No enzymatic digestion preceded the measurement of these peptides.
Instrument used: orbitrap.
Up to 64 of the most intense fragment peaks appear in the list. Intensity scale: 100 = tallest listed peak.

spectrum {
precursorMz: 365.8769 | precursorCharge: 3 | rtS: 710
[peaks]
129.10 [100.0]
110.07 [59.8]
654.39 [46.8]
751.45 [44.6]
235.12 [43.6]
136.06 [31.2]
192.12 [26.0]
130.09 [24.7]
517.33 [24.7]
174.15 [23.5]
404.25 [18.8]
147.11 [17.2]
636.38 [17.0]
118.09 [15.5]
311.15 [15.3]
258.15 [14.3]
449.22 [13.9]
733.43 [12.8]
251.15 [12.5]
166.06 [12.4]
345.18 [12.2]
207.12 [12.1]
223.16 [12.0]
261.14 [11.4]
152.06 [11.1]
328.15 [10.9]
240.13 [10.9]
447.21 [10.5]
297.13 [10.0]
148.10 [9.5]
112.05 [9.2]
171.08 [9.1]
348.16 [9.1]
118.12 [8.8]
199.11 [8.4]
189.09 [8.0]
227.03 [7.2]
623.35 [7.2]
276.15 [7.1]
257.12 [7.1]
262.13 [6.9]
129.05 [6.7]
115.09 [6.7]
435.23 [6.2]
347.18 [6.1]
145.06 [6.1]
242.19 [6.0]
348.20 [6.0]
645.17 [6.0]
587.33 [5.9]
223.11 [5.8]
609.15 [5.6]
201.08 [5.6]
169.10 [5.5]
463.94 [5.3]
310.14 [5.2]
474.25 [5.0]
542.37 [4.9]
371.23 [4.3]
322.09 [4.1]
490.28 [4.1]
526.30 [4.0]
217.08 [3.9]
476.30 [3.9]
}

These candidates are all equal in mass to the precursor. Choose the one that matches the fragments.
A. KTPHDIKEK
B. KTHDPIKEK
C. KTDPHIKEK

Candidate C. Tally of matched b and y ions: 4 for A, 4 for B and 7 for C.

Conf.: 0.99
Fragment annotation: 147.11 [y1 +K], 276.15 [y2 +E], 404.25 [y3 +K], 517.33 [y4 +I], 654.39 [y5 +H], 751.45 [y6 +P], 345.18 [b3 +KTD], 129.10 [y1-H2O], 130.09 [y1-NH3], 258.15 [y2-H2O], 636.38 [y5-H2O], 733.43 [y6-H2O], 328.15 [b3-NH3], 348.20 [internal-PHI], 371.23 [internal-IKE], 476.30 [internal-PHIK], 110.07 [imm(H)]